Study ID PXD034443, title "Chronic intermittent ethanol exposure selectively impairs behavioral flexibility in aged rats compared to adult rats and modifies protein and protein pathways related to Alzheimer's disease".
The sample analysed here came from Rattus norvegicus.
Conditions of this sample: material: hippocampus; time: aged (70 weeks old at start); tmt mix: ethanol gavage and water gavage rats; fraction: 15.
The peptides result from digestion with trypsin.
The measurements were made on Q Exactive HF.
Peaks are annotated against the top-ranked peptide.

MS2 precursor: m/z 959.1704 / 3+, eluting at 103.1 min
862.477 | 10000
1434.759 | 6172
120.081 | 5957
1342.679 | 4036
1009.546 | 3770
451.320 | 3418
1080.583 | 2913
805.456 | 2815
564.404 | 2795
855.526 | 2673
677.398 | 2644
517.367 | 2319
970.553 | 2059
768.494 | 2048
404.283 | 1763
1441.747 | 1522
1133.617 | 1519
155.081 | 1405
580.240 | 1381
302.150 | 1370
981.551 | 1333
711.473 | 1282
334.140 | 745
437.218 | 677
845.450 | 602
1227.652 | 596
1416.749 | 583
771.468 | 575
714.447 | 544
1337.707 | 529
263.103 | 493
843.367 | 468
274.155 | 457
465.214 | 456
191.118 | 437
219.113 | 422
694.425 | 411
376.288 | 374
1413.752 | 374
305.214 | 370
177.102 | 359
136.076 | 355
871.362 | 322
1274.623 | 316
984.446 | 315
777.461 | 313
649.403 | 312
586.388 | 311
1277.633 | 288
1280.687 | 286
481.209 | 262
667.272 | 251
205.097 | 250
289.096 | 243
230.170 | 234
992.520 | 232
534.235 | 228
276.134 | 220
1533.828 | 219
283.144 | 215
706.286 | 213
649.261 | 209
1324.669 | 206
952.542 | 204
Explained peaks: 451.320 y1; 564.404 y2; 711.473 y3; 768.494 y4; 855.526 y5; 970.553 y6; 1133.617 y7; 1280.687 y8; 1337.707 y9; 1434.759 y10; 1533.828 y11; 404.283 b1; 517.367 b2; 677.398 b3; 805.456 b4; 862.477 b5; 1009.546 b6; 1080.583 b7; 1227.652 b8; 1342.679 b9; 1441.747 b10; 952.542 y6-H2O; 1416.749 y10-H2O; 845.450 b5-NH3; 992.520 b6-NH3; 1324.669 b9-H2O; 376.288 a1; 649.403 a3; 777.461 a4; 981.551 a6; 1413.752 a10; 155.081 internal PG; 177.102 internal GF-CO; 191.118 internal FA-CO; 205.097 internal GF; 219.113 internal FA; 263.103 internal FD; 276.134 internal GFA; 289.096 internal C[Carbamidomethyl]Q; 302.150 internal PGF; 334.140 internal AFD; 465.214 internal PGFY; 481.209 internal FAFD; 580.240 internal PGFYD; 667.272 internal PGFYDS; 120.081 immonium F; 136.076 immonium Y; 305.214 whole tag
Putative peptide: [TMTpro]-VLC[Carbamidomethyl]QGFAFDVPGFYDSGFLK[TMTpro]
Estimated probability: 99%
Alternatives: -
Molecular formula: C124[13C]14H201N25[15N]4O35S; Monoisotopic mass: 2874.4912 Da; Mass error: -0.6 ppm; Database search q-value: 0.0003